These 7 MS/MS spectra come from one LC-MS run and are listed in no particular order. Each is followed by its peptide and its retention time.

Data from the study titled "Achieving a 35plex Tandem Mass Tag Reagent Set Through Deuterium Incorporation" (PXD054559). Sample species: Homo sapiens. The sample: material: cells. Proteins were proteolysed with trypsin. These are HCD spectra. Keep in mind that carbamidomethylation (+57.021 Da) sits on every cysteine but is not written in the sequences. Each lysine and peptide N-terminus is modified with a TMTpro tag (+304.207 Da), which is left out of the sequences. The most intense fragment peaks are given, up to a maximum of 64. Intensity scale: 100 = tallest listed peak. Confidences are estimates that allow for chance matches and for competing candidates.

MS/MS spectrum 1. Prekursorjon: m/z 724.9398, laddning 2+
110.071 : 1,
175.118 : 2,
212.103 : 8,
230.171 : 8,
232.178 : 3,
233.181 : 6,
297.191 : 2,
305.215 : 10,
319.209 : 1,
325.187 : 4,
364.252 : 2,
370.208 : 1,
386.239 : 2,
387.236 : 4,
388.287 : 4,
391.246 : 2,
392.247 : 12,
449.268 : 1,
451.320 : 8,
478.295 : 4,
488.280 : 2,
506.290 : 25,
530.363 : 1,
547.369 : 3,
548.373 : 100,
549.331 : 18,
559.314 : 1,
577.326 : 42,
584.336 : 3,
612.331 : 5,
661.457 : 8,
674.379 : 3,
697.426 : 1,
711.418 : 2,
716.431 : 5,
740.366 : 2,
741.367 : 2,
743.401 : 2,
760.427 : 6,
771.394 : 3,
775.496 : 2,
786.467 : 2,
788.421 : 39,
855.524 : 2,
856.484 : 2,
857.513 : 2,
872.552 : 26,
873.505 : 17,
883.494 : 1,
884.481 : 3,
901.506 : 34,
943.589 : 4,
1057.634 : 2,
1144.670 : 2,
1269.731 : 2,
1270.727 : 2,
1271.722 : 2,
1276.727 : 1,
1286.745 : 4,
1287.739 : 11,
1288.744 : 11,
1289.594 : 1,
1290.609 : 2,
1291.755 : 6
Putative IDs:
1. SNAPNIPK 99%
Fragment ions:
| m/z | ion |
|---|---|
| 212.103 | internal-PN |
| 305.215 | whole tag |
| 325.187 | internal-PNI |
| 364.252 | a_1 |
| 392.247 | b_1 |
| 451.320 | y_1 |
| 478.295 | a_2 |
| 488.280 | b_2-H2O |
| 506.290 | b_2 |
| 530.363 | y_2-H2O |
| 548.373 | y_2 |
| 549.331 | a_3 |
| 559.314 | b_3-H2O |
| 577.326 | b_3 |
| 661.457 | y_3 |
| 674.379 | b_4 |
| 716.431 | precursor-NH3²⁺ |
| 760.427 | a_5 |
| 771.394 | b_5-NH3 |
| 775.496 | y_4 |
| 788.421 | b_5 |
| 855.524 | y_5-NH3 |
| 872.552 | y_5 |
| 883.494 | b_6-H2O |
| 884.481 | b_6-NH3 |
| 901.506 | b_6 |
| 943.589 | y_6 |
| 1057.634 | y_7 |
tR = 27.1 min

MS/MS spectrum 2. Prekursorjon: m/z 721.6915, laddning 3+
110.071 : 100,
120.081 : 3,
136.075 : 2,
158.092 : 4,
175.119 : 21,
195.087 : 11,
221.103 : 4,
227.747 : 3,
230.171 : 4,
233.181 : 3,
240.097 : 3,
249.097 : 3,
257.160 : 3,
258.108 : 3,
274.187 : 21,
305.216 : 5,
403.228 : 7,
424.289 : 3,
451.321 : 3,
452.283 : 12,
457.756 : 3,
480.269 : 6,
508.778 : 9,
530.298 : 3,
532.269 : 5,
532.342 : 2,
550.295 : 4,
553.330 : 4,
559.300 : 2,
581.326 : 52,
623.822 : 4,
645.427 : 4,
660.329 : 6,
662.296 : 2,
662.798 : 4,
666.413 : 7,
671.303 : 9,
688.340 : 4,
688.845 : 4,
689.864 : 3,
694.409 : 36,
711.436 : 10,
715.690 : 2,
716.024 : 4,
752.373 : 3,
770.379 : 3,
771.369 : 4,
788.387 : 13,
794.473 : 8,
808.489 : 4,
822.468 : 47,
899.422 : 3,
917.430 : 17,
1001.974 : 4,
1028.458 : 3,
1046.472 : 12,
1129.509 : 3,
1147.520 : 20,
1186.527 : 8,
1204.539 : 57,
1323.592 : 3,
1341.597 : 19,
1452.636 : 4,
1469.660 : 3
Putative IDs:
1. FELQHGTEEQQEEVR 99%
Fragment ions:
| m/z | ion |
|---|---|
| 110.071 | imm H |
| 120.081 | imm F |
| 158.092 | y_1-NH3 |
| 175.119 | y_1 |
| 195.087 | internal-HG |
| 240.097 | internal-EQ-H2O |
| 257.160 | y_2-NH3 |
| 258.108 | internal-EQ |
| 274.187 | y_2 |
| 305.216 | whole tag |
| 403.228 | y_3 |
| 424.289 | a_1 |
| 452.283 | b_1 |
| 480.269 | b_5²⁺ |
| 508.778 | b_6²⁺ |
| 532.269 | y_4 |
| 550.295 | b_7-H2O²⁺ |
| 553.330 | a_2 |
| 559.300 | b_7²⁺ |
| 581.326 | b_2 |
| 623.822 | b_8²⁺ |
| 660.329 | y_5 |
| 662.296 | y_11-H2O²⁺ |
| 662.798 | y_11-NH3²⁺ |
| 666.413 | a_3 |
| 671.303 | y_11²⁺ |
| 688.340 | b_9²⁺ |
| 688.845 | b_9²⁺ M+1 |
| 694.409 | b_3 |
| 715.690 | precursor-H2O³⁺ |
| 716.024 | precursor-NH3³⁺ |
| 752.373 | b_10²⁺ |
| 770.379 | y_6-H2O |
| 771.369 | y_6-NH3 |
| 788.387 | y_6 |
| 794.473 | a_4 |
| 822.468 | b_4 |
| 899.422 | y_7-H2O |
| 917.430 | y_7 |
| 1028.458 | y_8-H2O |
| 1046.472 | y_8 |
| 1129.509 | y_9-H2O |
| 1147.520 | y_9 |
| 1186.527 | y_10-H2O |
| 1204.539 | y_10 |
| 1323.592 | y_11-H2O |
| 1341.597 | y_11 |
| 1452.636 | y_12-NH3 |
| 1469.660 | y_12 |
tR = 25.5 min

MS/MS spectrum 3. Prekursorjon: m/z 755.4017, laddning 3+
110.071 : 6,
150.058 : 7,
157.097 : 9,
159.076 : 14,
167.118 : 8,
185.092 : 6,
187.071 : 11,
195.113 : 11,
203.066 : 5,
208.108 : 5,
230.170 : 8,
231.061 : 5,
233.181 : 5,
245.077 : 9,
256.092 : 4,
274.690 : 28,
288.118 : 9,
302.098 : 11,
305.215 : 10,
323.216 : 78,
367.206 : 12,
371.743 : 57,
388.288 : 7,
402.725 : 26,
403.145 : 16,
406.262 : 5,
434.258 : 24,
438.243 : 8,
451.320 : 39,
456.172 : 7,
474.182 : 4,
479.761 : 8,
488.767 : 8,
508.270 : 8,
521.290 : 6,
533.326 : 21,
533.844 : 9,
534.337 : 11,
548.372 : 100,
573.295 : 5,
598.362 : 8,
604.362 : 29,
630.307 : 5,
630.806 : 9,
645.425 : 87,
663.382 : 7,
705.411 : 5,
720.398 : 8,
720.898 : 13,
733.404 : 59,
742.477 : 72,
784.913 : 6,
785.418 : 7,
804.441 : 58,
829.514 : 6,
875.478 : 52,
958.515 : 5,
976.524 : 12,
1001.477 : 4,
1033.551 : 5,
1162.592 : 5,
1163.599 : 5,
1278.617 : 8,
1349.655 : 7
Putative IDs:
1. EVAEAATGEDASSPPPK 99%
Fragment ions:
| m/z | ion |
|---|---|
| 157.097 | internal-SP-CO |
| 159.076 | internal-TG |
| 167.118 | internal-PP-CO |
| 185.092 | internal-SP |
| 187.071 | internal-GE |
| 195.113 | internal-PP |
| 245.077 | internal-ED |
| 274.690 | y_2²⁺ |
| 288.118 | internal-TGE |
| 302.098 | internal-GED |
| 305.215 | whole tag |
| 323.216 | y_3²⁺ |
| 371.743 | y_4²⁺ |
| 403.145 | internal-TGED |
| 406.262 | a_1 |
| 434.258 | b_1 |
| 451.320 | y_1 |
| 533.326 | b_2 |
| 548.372 | y_2 |
| 604.362 | b_3 |
| 645.425 | y_3 |
| 705.411 | a_4 |
| 733.404 | b_4 |
| 742.477 | y_4 |
| 804.441 | b_5 |
| 829.514 | y_5 |
| 875.478 | b_6 |
| 958.515 | b_7-H2O |
| 976.524 | b_7 |
| 1033.551 | b_8 |
| 1162.592 | b_9 |
| 1163.599 | b_9 M+1 |
tR = 28.7 min

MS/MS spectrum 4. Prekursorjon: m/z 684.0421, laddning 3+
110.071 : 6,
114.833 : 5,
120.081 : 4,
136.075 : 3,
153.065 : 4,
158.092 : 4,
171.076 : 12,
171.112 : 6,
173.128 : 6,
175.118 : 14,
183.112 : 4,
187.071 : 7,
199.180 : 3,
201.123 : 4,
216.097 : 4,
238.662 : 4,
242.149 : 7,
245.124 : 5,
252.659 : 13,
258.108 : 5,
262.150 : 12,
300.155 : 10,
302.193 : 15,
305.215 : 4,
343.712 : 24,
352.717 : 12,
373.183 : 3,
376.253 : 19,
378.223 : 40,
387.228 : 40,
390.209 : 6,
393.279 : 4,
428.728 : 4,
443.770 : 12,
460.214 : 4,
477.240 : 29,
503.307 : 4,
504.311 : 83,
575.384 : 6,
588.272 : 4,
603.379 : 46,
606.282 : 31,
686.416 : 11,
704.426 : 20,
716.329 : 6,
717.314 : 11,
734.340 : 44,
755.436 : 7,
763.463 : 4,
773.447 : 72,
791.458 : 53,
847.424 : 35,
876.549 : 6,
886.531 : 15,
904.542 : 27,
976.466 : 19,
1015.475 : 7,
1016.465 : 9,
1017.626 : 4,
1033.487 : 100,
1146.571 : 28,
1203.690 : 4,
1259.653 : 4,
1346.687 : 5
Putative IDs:
1. AQVTSLLGELQESQSR 99%
Fragment ions:
| m/z | ion |
|---|---|
| 158.092 | y_1-NH3 |
| 171.112 | internal-LG |
| 173.128 | internal-VT-CO |
| 175.118 | y_1 |
| 183.112 | internal-VT-H2O |
| 187.071 | internal-GE |
| 201.123 | internal-VT |
| 216.097 | internal-SQ |
| 242.149 | internal-LQ |
| 245.124 | y_2-NH3 |
| 258.108 | internal-QE |
| 262.150 | y_2 |
| 300.155 | internal-LGE |
| 305.215 | whole tag |
| 373.183 | y_3-NH3 |
| 376.253 | b_1 |
| 390.209 | y_3 |
| 460.214 | y_4-NH3 |
| 477.240 | y_4 |
| 504.311 | b_2 |
| 575.384 | a_3 |
| 588.272 | y_5-H2O |
| 603.379 | b_3 |
| 606.282 | y_5 |
| 686.416 | b_4-H2O |
| 704.426 | b_4 |
| 716.329 | y_6-H2O |
| 717.314 | y_6-NH3 |
| 734.340 | y_6 |
| 763.463 | a_5 |
| 773.447 | b_5-H2O |
| 791.458 | b_5 |
| 847.424 | y_7 |
| 876.549 | a_6 |
| 886.531 | b_6-H2O |
| 904.542 | b_6 |
| 976.466 | y_8 |
| 1015.475 | y_9-H2O |
| 1016.465 | y_9-NH3 |
| 1017.626 | b_7 |
| 1033.487 | y_9 |
| 1146.571 | y_10 |
| 1203.690 | b_9 |
| 1259.653 | y_11 |
| 1346.687 | y_12 |
tR = 76.1 min

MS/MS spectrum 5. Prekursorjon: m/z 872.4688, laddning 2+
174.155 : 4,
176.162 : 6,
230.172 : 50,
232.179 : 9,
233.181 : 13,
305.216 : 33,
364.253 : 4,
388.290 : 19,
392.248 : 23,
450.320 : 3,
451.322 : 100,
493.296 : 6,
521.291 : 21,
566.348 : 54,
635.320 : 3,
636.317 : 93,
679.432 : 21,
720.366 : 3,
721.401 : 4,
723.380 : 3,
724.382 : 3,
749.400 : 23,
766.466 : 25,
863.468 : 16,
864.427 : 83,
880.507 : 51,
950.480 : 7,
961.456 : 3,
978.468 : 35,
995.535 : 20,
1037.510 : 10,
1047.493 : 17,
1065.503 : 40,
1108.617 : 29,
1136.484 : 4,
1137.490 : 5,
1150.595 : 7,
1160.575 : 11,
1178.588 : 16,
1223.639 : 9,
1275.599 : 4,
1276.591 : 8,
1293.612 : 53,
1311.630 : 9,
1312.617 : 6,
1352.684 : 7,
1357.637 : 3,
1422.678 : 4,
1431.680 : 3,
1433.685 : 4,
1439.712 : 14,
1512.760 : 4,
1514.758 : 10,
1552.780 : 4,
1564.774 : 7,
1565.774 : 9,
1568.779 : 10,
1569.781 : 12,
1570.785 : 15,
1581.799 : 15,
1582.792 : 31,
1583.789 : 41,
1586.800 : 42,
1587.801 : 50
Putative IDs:
1. SEDLDNSIDK 99%
Fragment ions:
| m/z | ion |
|---|---|
| 305.216 | whole tag |
| 364.253 | a_1 |
| 392.248 | b_1 |
| 451.322 | y_1 |
| 493.296 | a_2 |
| 521.291 | b_2 |
| 566.348 | y_2 |
| 636.317 | b_3 |
| 679.432 | y_3 |
| 721.401 | a_4 |
| 749.400 | b_4 |
| 766.466 | y_4 |
| 863.468 | precursor-H2O²⁺ |
| 864.427 | b_5 |
| 880.507 | y_5 |
| 950.480 | a_6 |
| 961.456 | b_6-NH3 |
| 978.468 | b_6 |
| 995.535 | y_6 |
| 1037.510 | a_7 |
| 1047.493 | b_7-H2O |
| 1065.503 | b_7 |
| 1108.617 | y_7 |
| 1150.595 | a_8 |
| 1160.575 | b_8-H2O |
| 1178.588 | b_8 |
| 1223.639 | y_8 |
| 1275.599 | b_9-H2O |
| 1276.591 | b_9-NH3 |
| 1293.612 | b_9 |
| 1352.684 | y_9 |
tR = 31.4 min

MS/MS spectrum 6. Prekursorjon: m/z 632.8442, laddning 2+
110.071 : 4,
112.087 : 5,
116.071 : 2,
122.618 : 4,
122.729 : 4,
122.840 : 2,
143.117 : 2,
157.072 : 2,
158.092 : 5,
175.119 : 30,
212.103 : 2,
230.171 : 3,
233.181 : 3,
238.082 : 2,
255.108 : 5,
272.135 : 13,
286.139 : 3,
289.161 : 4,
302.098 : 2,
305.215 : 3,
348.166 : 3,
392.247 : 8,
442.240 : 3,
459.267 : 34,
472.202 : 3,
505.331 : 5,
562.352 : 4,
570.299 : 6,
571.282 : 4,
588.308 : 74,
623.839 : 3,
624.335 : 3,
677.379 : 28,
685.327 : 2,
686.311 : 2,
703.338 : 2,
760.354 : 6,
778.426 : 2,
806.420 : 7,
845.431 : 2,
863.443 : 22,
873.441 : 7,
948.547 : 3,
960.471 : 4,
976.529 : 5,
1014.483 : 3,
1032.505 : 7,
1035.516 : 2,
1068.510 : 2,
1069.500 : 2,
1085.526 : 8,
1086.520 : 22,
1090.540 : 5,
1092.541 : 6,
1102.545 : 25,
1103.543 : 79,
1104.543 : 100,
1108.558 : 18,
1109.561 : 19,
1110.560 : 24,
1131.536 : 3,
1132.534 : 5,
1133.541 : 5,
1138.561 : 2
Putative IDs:
1. SLGDEGLNR 99%
Fragment ions:
| m/z | ion |
|---|---|
| 112.087 | imm R-NH3 |
| 158.092 | y_1-NH3 |
| 175.119 | y_1 |
| 272.135 | y_2-NH3 |
| 286.139 | internal-LGD |
| 289.161 | y_2 |
| 302.098 | internal-GDE |
| 305.215 | whole tag |
| 392.247 | b_1 |
| 442.240 | y_4-NH3 |
| 459.267 | y_4 |
| 505.331 | b_2 |
| 562.352 | b_3 |
| 570.299 | y_5-H2O |
| 571.282 | y_5-NH3 |
| 588.308 | y_5 |
| 623.839 | precursor-H2O²⁺ |
| 624.335 | precursor-NH3²⁺ |
| 677.379 | b_4 |
| 685.327 | y_6-H2O |
| 686.311 | y_6-NH3 |
| 703.338 | y_6 |
| 760.354 | y_7 |
| 778.426 | a_5 |
| 806.420 | b_5 |
| 845.431 | b_6-H2O |
| 863.443 | b_6 |
| 873.441 | y_8 |
| 976.529 | b_7 |
tR = 19.1 min

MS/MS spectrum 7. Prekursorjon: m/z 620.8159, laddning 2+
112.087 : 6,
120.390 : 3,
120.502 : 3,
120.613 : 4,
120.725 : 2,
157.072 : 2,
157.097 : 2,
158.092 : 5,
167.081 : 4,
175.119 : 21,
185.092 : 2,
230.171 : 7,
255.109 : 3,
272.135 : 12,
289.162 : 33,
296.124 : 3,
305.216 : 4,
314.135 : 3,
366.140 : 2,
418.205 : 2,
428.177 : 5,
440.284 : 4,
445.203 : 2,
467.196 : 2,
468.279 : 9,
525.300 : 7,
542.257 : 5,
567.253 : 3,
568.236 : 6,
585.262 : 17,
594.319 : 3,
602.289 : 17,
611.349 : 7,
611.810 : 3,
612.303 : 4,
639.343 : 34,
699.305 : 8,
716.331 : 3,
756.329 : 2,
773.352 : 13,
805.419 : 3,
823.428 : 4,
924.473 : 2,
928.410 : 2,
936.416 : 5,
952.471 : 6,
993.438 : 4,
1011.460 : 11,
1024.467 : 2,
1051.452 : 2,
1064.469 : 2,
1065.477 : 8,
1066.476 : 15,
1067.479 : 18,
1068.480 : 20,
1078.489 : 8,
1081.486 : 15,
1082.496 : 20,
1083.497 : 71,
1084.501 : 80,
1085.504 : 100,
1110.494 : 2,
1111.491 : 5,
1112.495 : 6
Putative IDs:
1. YGNPSENR 99%
Fragment ions:
| m/z | ion |
|---|---|
| 112.087 | imm R-NH3 |
| 158.092 | y_1-NH3 |
| 175.119 | y_1 |
| 272.135 | y_2-NH3 |
| 289.162 | y_2 |
| 296.124 | internal-PSE-H2O |
| 305.216 | whole tag |
| 314.135 | internal-PSE |
| 418.205 | y_3 |
| 428.177 | internal-NPSE |
| 440.284 | a_1 |
| 468.279 | b_1 |
| 525.300 | b_2 |
| 585.262 | y_5-NH3 |
| 602.289 | y_5 |
| 611.349 | a_3 |
| 611.810 | precursor-H2O²⁺ |
| 612.303 | precursor-NH3²⁺ |
| 639.343 | b_3 |
| 699.305 | y_6-NH3 |
| 716.331 | y_6 |
| 756.329 | y_7-NH3 |
| 773.352 | y_7 |
| 805.419 | b_5-H2O |
| 823.428 | b_5 |
| 924.473 | a_6 |
| 952.471 | b_6 |
tR = 10.3 min